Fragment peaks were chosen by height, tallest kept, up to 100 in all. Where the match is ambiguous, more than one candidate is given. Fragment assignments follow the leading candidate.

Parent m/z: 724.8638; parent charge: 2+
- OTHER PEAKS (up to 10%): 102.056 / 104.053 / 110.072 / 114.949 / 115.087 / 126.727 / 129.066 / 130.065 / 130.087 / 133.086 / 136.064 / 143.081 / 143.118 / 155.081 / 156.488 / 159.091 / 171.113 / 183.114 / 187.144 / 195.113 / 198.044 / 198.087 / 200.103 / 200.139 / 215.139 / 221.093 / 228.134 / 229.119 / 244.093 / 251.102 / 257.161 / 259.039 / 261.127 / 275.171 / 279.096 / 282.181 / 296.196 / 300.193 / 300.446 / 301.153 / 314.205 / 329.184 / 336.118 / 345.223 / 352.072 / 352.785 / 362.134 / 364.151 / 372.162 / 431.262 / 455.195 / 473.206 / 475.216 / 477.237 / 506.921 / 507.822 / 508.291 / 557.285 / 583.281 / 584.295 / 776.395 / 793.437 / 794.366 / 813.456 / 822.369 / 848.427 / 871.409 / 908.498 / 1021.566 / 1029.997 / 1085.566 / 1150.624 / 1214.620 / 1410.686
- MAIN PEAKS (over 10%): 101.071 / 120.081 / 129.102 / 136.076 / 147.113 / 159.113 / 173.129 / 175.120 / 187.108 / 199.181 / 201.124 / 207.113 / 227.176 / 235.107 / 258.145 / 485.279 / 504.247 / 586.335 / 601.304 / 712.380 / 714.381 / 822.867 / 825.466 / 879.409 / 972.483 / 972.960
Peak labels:
- 102.056: immonium E
- 104.053: immonium M
- 120.081: immonium F
- 136.076: immonium Y
- 175.120: y1+
- 207.113: a2+
- 235.107: b2+
- 345.223: y3+
- 364.151: b3+
- 477.237: b4+
- 508.291: y4+
- 712.380: y6+
- 794.366: b7+
- 825.466: y7+
- 908.498: y8-CH4SO+
- 972.483: y8+
- 1085.566: y9+
- 1150.624: y10-CH4SO+
- 1214.620: y10+
Peptide matches:
1) AYELM(ox)LGFYGIR (0.99)
Intensity explained: 31%
Protein: Opioid growth factor receptor (OGFR, Q9NZT2)
Protein positions: 170-181
Order not shown by the fragments: A1-Y2, G10-I11
Likely also present: AAGYDLYSAYDYTIPPMEK (3+), giving b2+ 143.081, y1+ 147.113, b3+ 200.103, y4+ 504.247, y5+ 601.304, y6+ 714.381

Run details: Organism: Homo sapiens. Sample details: strain: HEK293; material: cell lysate; extract: GFP-Trap affinity pull-down. Proteins were digested with trypsin. The spectra come from Q Exactive HF-X, and fragmentation was by HCD.